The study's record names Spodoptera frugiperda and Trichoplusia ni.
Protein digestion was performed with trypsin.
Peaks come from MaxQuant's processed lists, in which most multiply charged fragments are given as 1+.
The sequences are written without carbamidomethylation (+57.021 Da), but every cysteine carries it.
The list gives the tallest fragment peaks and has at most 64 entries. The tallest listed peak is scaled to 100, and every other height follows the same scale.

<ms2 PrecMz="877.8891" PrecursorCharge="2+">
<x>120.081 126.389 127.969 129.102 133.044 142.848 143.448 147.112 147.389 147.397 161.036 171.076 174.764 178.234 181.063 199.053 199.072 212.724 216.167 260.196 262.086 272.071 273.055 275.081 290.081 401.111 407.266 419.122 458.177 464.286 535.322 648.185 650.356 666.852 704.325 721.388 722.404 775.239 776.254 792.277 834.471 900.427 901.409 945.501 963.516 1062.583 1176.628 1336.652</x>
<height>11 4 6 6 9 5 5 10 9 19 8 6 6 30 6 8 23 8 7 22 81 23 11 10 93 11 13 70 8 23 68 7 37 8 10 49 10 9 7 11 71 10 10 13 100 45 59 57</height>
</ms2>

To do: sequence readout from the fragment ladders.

A precursor at m/z 877.8891 with charge 2+ means a neutral mass of 1753.764 Da.

y ladder from the C-terminus, baseline water + proton = 19.018:
y1 147.112: +128.094 = K
y2 260.196: +113.084 = L/I
y3 407.266: +147.070 = F
y4 464.286: +57.020 = G
y5 535.322: +71.036 = A
y6 650.356: +115.034 = D
y7 721.388: +71.032 = A
y8 834.471: +113.083 = L/I
y9 963.516: +129.045 = E
y10 1062.583: +99.067 = V
y11 1176.628: +114.045 = N
y12 1336.652: +160.024 = C(+57.02)
Last y -> MH+ (whole peptide): 418.12 = unidentified residues

b series, read from the N-terminus, beginning at a proton (1.007):
b2 290.081: +289.074 = possibly C(+57.02) + E (order not shown)
b3 419.122: +129.041 = E

So far the sequence reads [289.074 Da]ECNVELADAGFLK, with masses in place of the unread parts. I and L are not distinguished.

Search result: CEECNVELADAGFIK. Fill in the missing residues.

289.074 Da is C[Carbamidomethyl]E, whose residues add up to 289.073.
Peptide mass: 1753.765 Da (calculated).

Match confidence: 99%
Peak identities: 120.081 -> imm. F; 129.102 -> y1-H2O; 133.044 -> a1; 147.112 -> y1; 260.196 -> y2; 262.086 -> a2; 272.071 -> b2-H2O; 275.081 -> CN internal; 290.081 -> b2; 401.111 -> b3-H2O; 407.266 -> y3; 419.122 -> b3; 464.286 -> y4; 535.322 -> y5; 650.356 -> y6; 721.388 -> y7; 775.239 -> b6-NH3; 834.471 -> y8; 945.501 -> y9-H2O; 963.516 -> y9; 1062.583 -> y10; 1176.628 -> y11; 1336.652 -> y12